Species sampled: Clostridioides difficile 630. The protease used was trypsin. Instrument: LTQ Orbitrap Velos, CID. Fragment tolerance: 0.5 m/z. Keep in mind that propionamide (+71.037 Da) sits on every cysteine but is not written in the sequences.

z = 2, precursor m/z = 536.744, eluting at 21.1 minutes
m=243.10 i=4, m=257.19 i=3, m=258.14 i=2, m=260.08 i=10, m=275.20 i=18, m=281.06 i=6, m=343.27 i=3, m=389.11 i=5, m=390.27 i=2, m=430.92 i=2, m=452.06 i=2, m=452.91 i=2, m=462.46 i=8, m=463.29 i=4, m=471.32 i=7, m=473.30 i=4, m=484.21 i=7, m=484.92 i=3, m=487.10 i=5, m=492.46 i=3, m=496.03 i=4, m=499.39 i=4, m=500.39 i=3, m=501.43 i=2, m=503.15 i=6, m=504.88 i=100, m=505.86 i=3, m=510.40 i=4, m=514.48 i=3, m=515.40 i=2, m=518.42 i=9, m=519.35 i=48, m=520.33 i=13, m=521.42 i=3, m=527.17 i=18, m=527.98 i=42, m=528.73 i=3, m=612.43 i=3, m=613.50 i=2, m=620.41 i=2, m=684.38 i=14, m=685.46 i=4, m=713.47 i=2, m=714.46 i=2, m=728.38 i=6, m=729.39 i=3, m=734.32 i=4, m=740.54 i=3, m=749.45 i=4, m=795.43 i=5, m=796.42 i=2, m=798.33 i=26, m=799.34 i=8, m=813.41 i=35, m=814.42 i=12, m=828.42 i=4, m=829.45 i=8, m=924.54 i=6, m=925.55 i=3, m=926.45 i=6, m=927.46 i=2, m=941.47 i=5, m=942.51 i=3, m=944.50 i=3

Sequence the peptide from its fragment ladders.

Precursor neutral mass is 1071.473 Da (m/z 536.744, charge state 2+).

y-ion series, C-terminus onward, starting at 19.018 (water plus a proton):
y2 275.20: +256.18 = tentatively K/Q + K/Q
y3 390.27: +115.07 = D
y5 684.38: +294.11 = a gap that may be F + F, or F + M(+15.99), or M + Y, or M(+15.99) + M(+15.99) (this step gives no order)
y6 813.41: +129.03 = E
y7 941.47: +128.06 = K/Q
Beyond the last y ion, up to the whole peptide (MH+): 131.01 = M

b ladder, starting at 1.007 for a proton, read from the N-terminus:
b2 260.08: +259.07 = a gap that may be K/Q + M (this step gives no order)
b3 389.11: +129.03 = E
b? 798.33: +409.22 = an open gap
b? 926.45: +128.12 = K/Q
From the last b ion up to MH+ less water: 128.02 = K/Q

Reading, N- to C-terminus: M(K/Q)E{294.11}D(K/Q)(K/Q) (unresolved stretches are given as masses).

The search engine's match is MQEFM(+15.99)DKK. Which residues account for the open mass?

294.11: FM(+15.99), 294.104 by calculation
The peptide's calculated mass is 1071.473 Da.

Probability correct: 0.99
Peak annotations: 243.10 b2-NH3+; 257.19 y2-H2O+; 260.08 b2+; 275.20 y2+; 389.11 b3+; 390.27 y3+; 527.98 precursor-H2O++; 684.38 y5+; 685.46 y5+ M+1; 795.43 y6-H2O+; 798.33 b6+; 799.34 b6+ M+1; 813.41 y6+; 814.42 y6+ M+1; 926.45 b7+; 927.46 b7+ M+1; 941.47 y7+; 942.51 y7+ M+1